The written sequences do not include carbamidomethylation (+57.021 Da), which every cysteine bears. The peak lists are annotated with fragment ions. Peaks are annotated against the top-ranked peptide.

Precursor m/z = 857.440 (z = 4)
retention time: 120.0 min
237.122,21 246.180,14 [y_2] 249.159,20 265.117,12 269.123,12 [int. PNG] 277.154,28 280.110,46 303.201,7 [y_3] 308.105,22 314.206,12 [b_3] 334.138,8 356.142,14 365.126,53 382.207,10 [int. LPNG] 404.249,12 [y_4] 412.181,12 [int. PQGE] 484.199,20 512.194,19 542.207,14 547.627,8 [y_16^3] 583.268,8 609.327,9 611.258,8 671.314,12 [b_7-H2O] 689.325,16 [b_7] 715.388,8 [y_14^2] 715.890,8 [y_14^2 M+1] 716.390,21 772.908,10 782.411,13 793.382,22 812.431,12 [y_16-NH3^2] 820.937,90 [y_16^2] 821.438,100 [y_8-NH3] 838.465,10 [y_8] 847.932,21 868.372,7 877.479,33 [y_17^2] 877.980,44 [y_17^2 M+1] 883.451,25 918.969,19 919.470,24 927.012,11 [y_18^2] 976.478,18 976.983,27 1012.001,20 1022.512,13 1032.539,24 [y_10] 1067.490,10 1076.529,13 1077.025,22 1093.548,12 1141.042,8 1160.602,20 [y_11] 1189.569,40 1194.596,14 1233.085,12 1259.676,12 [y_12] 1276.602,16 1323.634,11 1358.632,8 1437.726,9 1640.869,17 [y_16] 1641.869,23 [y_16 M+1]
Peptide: SLIGCGTPQGETSANTVLPNGLVQGHAYTVTGVK [90%]
Mods: only the fixed ones
Elemental formula: C147H240N42O50S
Share of listed intensity explained: 42%
Bonds covered: 13 of 33
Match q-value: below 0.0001
Protein match: Zgc:136872 (LOC115565930, A0A671WTC6)
Residues: 236-269
Order not shown by the fragments: S1-I3, G4-T7, P8-T16, P19-N20, G21-L22, G25-H26, A27-V30, V33-K34
Further peaks fit a co-eluting peptide: CFGFVTYSSPEEADAAMAARPHTVDGNAVEVK, charge 4, m/z 857.40; its peaks: b_2 308.105, b_3 365.126, b_4 512.194, b_5 611.258, y_7 716.390

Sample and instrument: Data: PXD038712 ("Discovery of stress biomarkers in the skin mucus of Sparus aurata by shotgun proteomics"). The material is from Sparus aurata. Sample conditions: material: skin mucus; treatment: hypoxia. Digested with trypsin. Run on Q Exactive.